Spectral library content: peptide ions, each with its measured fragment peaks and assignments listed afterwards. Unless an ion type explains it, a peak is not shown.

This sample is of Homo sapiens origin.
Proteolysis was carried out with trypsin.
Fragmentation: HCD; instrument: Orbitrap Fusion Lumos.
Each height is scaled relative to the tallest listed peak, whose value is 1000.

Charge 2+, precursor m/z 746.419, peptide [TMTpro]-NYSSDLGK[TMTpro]
871.412 = 1000 <b5>
621.426 = 678 <y3>
508.341 = 554 <y2>
419.257 = 419 <b1>
984.495 = 372 <b6>
451.320 = 357 <y1>
1073.580 = 355 <y7>
305.214 = 330 <tag ion>
1041.518 = 282 <b7>
582.321 = 266 <b2>
823.485 = 263 <y5>
910.518 = 253 <y6>
736.453 = 205 <y4>
669.355 = 182 <b3>
554.326 = 181 <a2>
737.908 = 147 <precursor-NH3++>
756.384 = 112 <b4>
737.411 = 88 <precursor-H2O++>
391.262 = 84 <a1>
718.446 = 65 <y4-H2O>
956.505 = 59 <a6>
Posterior probability: 99%

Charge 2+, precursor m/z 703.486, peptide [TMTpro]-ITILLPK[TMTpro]
548.373 = 1000 <y2>
745.514 = 497 <b4>
858.598 = 469 <b5>
418.298 = 287 <b1>
632.430 = 230 <b3>
661.457 = 214 <y3>
519.346 = 191 <b2>
988.672 = 127 <y6>
774.541 = 117 <y4>
390.303 = 106 <a1>
305.214 = 90 <tag ion>
451.320 = 87 <y1>
604.435 = 52 <a3>
887.624 = 46 <y5>
614.419 = 42 <b3-H2O>
717.519 = 30 <a4>
328.223 = 25 <int. TIL>
694.480 = 25 <precursor-H2O++>
830.602 = 24 <a5>
Posterior probability: 99%

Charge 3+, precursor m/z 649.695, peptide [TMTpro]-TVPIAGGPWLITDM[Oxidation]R
505.331 = 1000 <b2>
900.547 = 387 <b7>
715.467 = 267 <b4>
258.156 = 259 <y2-CH4SO>
587.314 = 252 <y5-CH4SO>
651.312 = 251 <y5>
406.262 = 218 <b1>
256.144 = 214 <int. PW-CO>
284.139 = 210 <int. PW>
700.398 = 188 <y6-CH4SO>
322.154 = 181 <y2>
764.396 = 171 <y6>
538.229 = 163 <y4>
983.530 = 135 <y8-CH4SO>
1097.572 = 123 <y10-CH4SO>
843.525 = 119 <b6>
886.477 = 107 <y7-CH4SO>
1168.608 = 105 <y11-CH4SO>
786.504 = 105 <b5>
474.231 = 101 <y4-CH4SO>
487.320 = 88 <b2-H2O>
950.475 = 76 <y7>
687.472 = 74 <a4>
159.092 = 61 <Imm-W>
477.336 = 55 <a2>
1047.527 = 55 <y8>
397.224 = 50 <int. PWL>
341.161 = 50 <int. GPW>
305.214 = 45 <tag ion>
1161.569 = 45 <y10>
524.268 = 43 <y8++>
175.119 = 42 <y1>
437.181 = 35 <y3>
1233.614 = 33 <y11 isotope>
1232.607 = 33 <y11>
1041.556 = 30 <y9-CH4SO isotope>
155.082 = 30 <int. GP>
1040.550 = 29 <y9-CH4SO>
373.182 = 26 <y3-CH4SO>
602.382 = 25 <b3>
872.550 = 25 <a7>
212.103 = 25 <int. GGP>
Posterior probability: 99%

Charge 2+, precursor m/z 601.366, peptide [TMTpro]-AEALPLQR
689.416 = 1000 <b4>
576.331 = 527 <b3>
175.119 = 490 <y1>
496.288 = 412 <y4-NH3>
697.437 = 361 <y6>
899.552 = 279 <b6>
513.314 = 265 <y4>
505.295 = 217 <b2>
826.478 = 193 <y7>
286.151 = 175 <y2-NH3>
305.214 = 164 <tag ion>
376.252 = 161 <b1>
339.203 = 145 <int. PLQ>
626.395 = 94 <y5>
661.422 = 85 <a4>
Posterior probability: 99%

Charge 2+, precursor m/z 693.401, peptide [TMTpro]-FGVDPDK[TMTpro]
663.400 = 1000 <y3>
723.400 = 913 <b4>
451.320 = 337 <y1>
452.283 = 188 <b1>
935.479 = 150 <b6>
608.373 = 149 <b3>
934.516 = 148 <y6>
778.427 = 127 <y4>
305.214 = 116 <tag ion>
509.305 = 97 <b2>
580.378 = 76 <a3>
424.288 = 61 <a1>
566.347 = 37 <y2>
684.395 = 30 <precursor-H2O++>
645.389 = 21 <y3-H2O>
877.494 = 21 <y5>
120.081 = 11 <Imm-F>
760.417 = 10 <y4-H2O>
Posterior probability: 99%